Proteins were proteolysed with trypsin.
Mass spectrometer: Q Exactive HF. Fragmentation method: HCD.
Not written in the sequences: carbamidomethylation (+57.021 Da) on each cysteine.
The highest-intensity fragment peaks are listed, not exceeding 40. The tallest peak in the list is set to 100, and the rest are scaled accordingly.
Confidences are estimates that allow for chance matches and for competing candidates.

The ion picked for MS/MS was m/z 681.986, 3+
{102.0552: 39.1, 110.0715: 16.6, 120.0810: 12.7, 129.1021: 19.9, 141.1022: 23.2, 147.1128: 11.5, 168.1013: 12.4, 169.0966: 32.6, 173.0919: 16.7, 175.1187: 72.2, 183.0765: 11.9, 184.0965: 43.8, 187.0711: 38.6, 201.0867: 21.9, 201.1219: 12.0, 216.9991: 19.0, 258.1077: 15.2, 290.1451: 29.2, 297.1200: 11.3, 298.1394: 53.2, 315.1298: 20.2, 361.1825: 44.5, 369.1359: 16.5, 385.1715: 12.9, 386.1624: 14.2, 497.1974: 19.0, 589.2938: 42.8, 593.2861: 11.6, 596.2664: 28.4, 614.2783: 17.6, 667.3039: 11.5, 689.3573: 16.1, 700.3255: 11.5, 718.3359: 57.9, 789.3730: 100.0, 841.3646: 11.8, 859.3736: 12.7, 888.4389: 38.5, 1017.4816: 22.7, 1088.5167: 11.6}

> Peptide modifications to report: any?
Yes, it is modified: succinylation on K16.

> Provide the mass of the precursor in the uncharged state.
The value is 2042.936 Da, the product of (m/z − 1.00728) and 3.

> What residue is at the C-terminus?
It is arginine (R).

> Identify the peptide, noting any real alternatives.
EAGEQVASSPAEVAEK(succ)ADR (near certain)

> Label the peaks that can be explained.
175.1187: y1; 290.1451: y2; 361.1825: y3; 589.2938: y4; 718.3359: y5; 789.3730: y6; 888.4389: y7; 1017.4816: y8; 1088.5167: y9; 593.2861: y10²⁺; 201.0867: b2; 258.1077: b3; 614.2783: b6; 859.3736: b9; 700.3255: y5-H2O; 183.0765: b2-H2O; 369.1359: b4-H2O; 497.1974: b5-H2O; 596.2664: b6-H2O; 667.3039: b7-H2O; 841.3646: b9-H2O; 102.0552: a1; 173.0919: a2; 141.1022: PA-CO internal; 169.0966: PA internal; 187.0711: GE internal; 297.1200: GEQ-H2O internal; 298.1394: PAE internal; 315.1298: GEQ internal; 385.1715: SPAE internal

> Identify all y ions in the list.
y1, y2, y3, y4, y5, y6, y7, y8, y9 and y10.